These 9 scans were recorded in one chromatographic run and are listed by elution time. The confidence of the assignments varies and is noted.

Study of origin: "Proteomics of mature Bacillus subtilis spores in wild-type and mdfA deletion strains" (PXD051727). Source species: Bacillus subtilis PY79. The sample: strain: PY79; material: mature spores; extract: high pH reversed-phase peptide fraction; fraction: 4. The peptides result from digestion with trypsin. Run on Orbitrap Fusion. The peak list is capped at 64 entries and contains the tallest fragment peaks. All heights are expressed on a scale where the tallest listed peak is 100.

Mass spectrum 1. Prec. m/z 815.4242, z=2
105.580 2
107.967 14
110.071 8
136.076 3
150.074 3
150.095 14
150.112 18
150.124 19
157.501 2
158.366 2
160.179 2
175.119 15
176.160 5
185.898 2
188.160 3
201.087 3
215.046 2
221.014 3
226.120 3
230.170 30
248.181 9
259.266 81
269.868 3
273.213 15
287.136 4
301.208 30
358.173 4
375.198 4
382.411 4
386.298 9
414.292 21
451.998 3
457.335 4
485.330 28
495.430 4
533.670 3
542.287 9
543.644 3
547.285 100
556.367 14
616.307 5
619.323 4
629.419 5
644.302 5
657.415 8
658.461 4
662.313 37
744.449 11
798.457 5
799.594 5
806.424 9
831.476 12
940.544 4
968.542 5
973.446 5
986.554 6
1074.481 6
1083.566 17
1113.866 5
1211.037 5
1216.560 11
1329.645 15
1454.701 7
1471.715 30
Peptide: [TMT6plex]-ALAATSSHN[Deamidated]ATAER, 99%
Matched intensity: 62%; Backbone bonds with an ion: 11 of 13; From protein: Stage V sporulation protein AD (spoVAD, P40869)
Fragment annotation: immonium H = 110.071; y(1) = 175.119; AE internal = 201.087; whole tag = 230.170; a(1) = 273.213; y(2)-NH3 = 287.136; b(1) = 301.208; y(3)-NH3 = 358.173; y(3) = 375.198; a(2) = 386.298; b(2) = 414.292; a(3) = 457.335; b(3) = 485.330; b(9)(2+) = 542.287; y(5) = 547.285; b(4) = 556.367; b(11)-H2O(2+) = 619.323; a(5) = 629.419; y(6)-H2O = 644.302; b(5) = 657.415; y(6) = 662.313; b(6) = 744.449; precursor-H2O(2+) = 806.424; b(7) = 831.476; a(8) = 940.544; b(8) = 968.542; y(9) = 973.446; y(10) = 1074.481; b(9) = 1083.566; y(12) = 1216.560; y(13) = 1329.645

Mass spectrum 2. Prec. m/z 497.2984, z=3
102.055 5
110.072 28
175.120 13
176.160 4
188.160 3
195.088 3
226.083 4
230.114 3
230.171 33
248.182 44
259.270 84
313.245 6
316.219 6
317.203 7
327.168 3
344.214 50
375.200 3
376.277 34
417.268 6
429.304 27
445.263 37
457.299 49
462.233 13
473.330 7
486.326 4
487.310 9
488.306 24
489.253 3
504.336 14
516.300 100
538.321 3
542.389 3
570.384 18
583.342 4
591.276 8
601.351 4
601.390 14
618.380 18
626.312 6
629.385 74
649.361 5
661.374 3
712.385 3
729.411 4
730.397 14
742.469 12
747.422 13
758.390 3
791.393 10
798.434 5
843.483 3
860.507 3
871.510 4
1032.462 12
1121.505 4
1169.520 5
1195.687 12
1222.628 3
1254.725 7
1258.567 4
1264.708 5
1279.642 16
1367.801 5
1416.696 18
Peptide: [TMT6plex]-SQALIENQK[TMT6plex] picked at isotope +1, 99%
Matched intensity: 46%; Backbone bonds with an ion: 8 of 8; From protein: Spore coat protein W (cotW, Q08310)
Fragment annotation: immonium E = 102.055; whole tag = 230.171; b(1) = 317.203; y(1) = 376.277; a(2) = 417.268; b(2) = 445.263; y(2)-H2O = 486.326; y(2)-NH3 = 487.310; a(3) = 488.306; y(2) = 504.336; b(3) = 516.300; y(3)-NH3 = 601.351; a(4) = 601.390; y(3) = 618.380; b(4) = 629.385; y(4)-H2O = 729.411; y(4)-NH3 = 730.397; b(5) = 742.469; y(4) = 747.422; y(5)-NH3 = 843.483; y(5) = 860.507; b(6) = 871.510

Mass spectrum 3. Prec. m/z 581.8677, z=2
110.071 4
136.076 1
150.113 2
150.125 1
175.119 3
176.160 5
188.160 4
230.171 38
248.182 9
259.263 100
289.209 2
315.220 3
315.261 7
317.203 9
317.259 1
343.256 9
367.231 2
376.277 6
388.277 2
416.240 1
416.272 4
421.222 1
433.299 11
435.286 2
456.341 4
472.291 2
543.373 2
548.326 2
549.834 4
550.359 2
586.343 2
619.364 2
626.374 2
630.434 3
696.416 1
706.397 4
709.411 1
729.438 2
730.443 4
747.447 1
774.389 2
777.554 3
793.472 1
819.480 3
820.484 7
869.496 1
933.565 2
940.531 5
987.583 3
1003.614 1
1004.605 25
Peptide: [TMT6plex]-IISADGK[TMT6plex] picked at isotope +1, 99%
Matched intensity: 33%; Backbone bonds with an ion: 6 of 6; From protein: Uncharacterized protein YlbL (ylbL, O34470)
Fragment annotation: whole tag = 230.171; a(1) = 315.261; b(1) = 343.256; y(1) = 376.277; y(2)-NH3 = 416.272; y(2) = 433.299; b(2) = 456.341; b(3) = 543.373; y(3) = 548.326; y(4) = 619.364; y(5) = 706.397; b(5) = 729.438; b(5) 13C = 730.443; y(6) = 819.480; y(6) 13C = 820.484

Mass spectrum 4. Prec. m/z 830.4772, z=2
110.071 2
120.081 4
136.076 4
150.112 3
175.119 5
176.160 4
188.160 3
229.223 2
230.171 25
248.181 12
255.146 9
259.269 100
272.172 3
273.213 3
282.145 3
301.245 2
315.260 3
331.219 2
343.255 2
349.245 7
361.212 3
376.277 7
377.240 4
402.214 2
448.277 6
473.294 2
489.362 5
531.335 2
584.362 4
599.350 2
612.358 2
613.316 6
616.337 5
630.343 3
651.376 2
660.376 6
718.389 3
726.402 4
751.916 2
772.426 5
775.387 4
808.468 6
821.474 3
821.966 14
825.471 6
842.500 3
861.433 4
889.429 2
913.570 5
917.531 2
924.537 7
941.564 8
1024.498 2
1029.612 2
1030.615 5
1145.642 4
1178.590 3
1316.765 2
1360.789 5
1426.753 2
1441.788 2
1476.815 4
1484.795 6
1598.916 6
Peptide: [TMT6plex]-ERDIVVPTTFPR picked at isotope +1, 85%
Matched intensity: 27%; Backbone bonds with an ion: 5 of 11; From protein: Uncharacterized protein YjqC (yjqC, O34423)
Fragment annotation: immonium F = 120.081; y(1) = 175.119; whole tag = 230.171; y(2)-NH3 = 255.146; y(2) = 272.172; a(1) = 331.219; y(3)-NH3 = 402.214; b(3)-NH3 = 613.316; b(3) = 630.343; y(6) = 718.389; b(4)-NH3 = 726.402; b(5)-NH3 = 825.471; b(5) = 842.500; a(6) = 913.570; b(6)-NH3 = 924.537; b(6) = 941.564; y(9) = 1029.612; y(9) 13C = 1030.615

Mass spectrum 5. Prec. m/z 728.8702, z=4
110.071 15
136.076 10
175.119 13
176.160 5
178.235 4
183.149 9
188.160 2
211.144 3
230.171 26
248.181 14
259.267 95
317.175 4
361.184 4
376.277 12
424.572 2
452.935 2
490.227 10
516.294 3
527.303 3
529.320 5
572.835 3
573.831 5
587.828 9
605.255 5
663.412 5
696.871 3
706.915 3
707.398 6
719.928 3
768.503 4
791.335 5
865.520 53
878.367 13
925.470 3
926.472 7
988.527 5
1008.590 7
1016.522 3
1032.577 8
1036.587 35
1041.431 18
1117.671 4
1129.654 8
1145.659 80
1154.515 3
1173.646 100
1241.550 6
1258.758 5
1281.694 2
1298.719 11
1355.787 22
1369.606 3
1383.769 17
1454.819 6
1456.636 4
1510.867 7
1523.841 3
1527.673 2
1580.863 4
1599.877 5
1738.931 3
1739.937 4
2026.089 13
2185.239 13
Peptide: [TMT6plex]-K[TMT6plex]YN[Deamidated]GGGHPLASGASIYSWDEADR picked at isotope +2, 90%
Matched intensity: 47%; Backbone bonds with an ion: 15 of 22; From protein: Bifunctional oligoribonuclease and PAP phosphatase NrnA (nrnA, O34600)
Fragment annotation: immonium H = 110.071; immonium Y = 136.076; y(1) = 175.119; PL-CO internal = 183.149; PL internal = 211.144; whole tag = 230.171; y(3) = 361.184; y(4) = 490.227; y(5) = 605.255; y(6) = 791.335; b(3) = 865.520; y(7) = 878.367; a(6) = 1008.590; b(6) = 1036.587; y(8) = 1041.431; y(9) = 1154.515; b(7) = 1173.646; y(10) = 1241.550; y(12) = 1369.606; b(10) = 1454.819; y(13) = 1456.636; b(11)-H2O = 1523.841; y(14) = 1527.673; b(12)-H2O = 1580.863; b(14)-H2O = 1738.931; b(14)-H2O 13C = 1739.937

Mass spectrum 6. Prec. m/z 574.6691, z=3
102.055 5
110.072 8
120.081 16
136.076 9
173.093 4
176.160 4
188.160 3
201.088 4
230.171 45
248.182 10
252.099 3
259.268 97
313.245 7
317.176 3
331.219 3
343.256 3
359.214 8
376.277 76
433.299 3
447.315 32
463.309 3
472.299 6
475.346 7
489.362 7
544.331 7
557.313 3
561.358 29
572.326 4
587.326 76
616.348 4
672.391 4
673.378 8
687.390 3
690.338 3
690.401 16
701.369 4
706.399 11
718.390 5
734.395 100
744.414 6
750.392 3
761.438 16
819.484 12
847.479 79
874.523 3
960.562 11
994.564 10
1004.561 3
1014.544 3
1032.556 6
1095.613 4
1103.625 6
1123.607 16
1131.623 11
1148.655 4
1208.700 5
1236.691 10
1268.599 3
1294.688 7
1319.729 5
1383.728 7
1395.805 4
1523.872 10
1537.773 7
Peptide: [TMT6plex]-ELDFLLAENAK[TMT6plex] picked at isotope +1, 99%
Matched intensity: 65%; Backbone bonds with an ion: 10 of 10; From protein: Gamma-glutamyl phosphate reductase (proA, P39821)
Fragment annotation: immonium E = 102.055; immonium F = 120.081; AE-CO internal = 173.093; AE internal = 201.088; whole tag = 230.171; a(1) = 331.219; b(1) = 359.214; y(1) = 376.277; y(2) = 447.315; b(2) = 472.299; y(3)-NH3 = 544.331; y(3) = 561.358; b(3) = 587.326; y(9)-H2O(2+) = 616.348; y(4)-H2O = 672.391; y(4)-NH3 = 673.378; y(4) = 690.401; a(4) = 706.399; b(4) = 734.395; y(5)-NH3 = 744.414; y(5) = 761.438; a(5) = 819.484; b(5) = 847.479; y(6) = 874.523; b(6) = 960.562

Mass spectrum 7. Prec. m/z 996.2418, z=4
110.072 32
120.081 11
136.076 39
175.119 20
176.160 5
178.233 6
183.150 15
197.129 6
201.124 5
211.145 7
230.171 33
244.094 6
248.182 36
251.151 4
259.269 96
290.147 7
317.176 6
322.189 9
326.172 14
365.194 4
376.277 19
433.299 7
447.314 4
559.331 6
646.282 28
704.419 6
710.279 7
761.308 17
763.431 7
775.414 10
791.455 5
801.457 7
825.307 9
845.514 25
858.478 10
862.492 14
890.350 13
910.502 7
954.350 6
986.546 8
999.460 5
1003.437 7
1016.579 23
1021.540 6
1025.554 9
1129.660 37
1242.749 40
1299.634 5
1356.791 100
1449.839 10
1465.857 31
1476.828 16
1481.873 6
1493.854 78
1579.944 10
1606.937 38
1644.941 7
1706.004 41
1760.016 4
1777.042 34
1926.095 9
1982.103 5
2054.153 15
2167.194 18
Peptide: [TMT6plex]-VFLDSAYYSEENTQIPNHIHDIFQN[Deamidated]GLPADFR picked at isotope +1, 25%; or [TMT6plex]-VFLDSAYYSEENTQIPNHIHDIFQNGLPADFR picked at isotope +2, 20%; or [TMT6plex]-VFLDSAYYSEENTQIPN[Deamidated]HIHDIFQNGLPADFR picked at isotope +1, 5%
Either deamidation, or the instrument picked a heavier isotope.
Fragment annotation (first sequence): immonium H = 110.072; immonium F = 120.081; immonium Y = 136.076; y(1) = 175.119; whole tag = 230.171; y(2) = 322.189; b(4) = 704.419; y(7) = 775.414; b(5) = 791.455; b(6) = 862.492; b(7) = 1025.554

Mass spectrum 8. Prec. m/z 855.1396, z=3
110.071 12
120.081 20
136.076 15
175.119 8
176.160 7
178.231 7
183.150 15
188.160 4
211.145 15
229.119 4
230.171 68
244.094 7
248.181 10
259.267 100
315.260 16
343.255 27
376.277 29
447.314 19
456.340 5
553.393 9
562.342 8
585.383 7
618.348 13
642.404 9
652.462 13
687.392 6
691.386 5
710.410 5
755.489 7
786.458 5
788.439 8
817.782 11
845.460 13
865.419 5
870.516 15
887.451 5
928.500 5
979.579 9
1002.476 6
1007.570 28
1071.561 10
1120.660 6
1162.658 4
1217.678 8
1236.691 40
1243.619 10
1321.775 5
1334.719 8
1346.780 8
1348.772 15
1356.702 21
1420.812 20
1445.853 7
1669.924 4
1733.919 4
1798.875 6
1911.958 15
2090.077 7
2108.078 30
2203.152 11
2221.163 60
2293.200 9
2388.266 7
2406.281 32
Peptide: [TMT6plex]-LPLVPLTEDERLSLSSTISEL with a sodium ion in place of a proton (+21.982 Da); the site is not settled, 40%
Fragment annotation: whole tag = 230.171; a(1) = 315.260; b(1) = 343.255; b(3) = 553.393; b(4) = 652.462; y(10) = 1071.561; y(12) = 1356.702; y(17) = 1911.958; y(20)-H2O = 2203.152; y(20) = 2221.163

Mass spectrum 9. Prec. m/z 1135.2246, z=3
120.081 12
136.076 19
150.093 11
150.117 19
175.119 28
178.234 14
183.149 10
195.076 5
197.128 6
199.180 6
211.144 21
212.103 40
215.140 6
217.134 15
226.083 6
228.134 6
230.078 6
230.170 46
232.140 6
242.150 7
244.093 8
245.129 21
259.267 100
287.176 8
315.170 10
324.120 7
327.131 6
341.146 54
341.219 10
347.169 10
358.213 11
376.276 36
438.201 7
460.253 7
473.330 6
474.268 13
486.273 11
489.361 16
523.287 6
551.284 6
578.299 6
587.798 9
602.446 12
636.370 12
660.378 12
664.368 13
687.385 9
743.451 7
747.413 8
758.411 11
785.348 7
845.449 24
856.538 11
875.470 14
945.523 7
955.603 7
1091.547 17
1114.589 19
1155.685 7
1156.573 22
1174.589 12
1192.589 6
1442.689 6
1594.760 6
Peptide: [TMT6plex]-SITESQN[Deamidated]TTLM[Oxidation]MIITNLENQAFSDELGR picked at isotope +1, 50%; or [TMT6plex]-SITESQN[Deamidated]TTLM[Oxidation]MIITN[Deamidated]LENQAFSDELGR, 15%; or [TMT6plex]-SITESQN[Deamidated]TTLM[Oxidation]MIITNLEN[Deamidated]QAFSDELGR, 10%; or [TMT6plex]-SITESQN[Deamidated]TTLMM[Oxidation]IITNLEN[Deamidated]QAFSDELGR, 10%
Fragment annotation (first sequence): immonium F = 120.081; y(1) = 175.119; whole tag = 230.170; y(2) = 232.140; y(4) = 474.268; b(4) = 660.378; b(5) = 747.413; b(6) = 875.470; b(8) = 1091.547; y(20)(2+) = 1156.573; b(9)-H2O = 1174.589; b(9) = 1192.589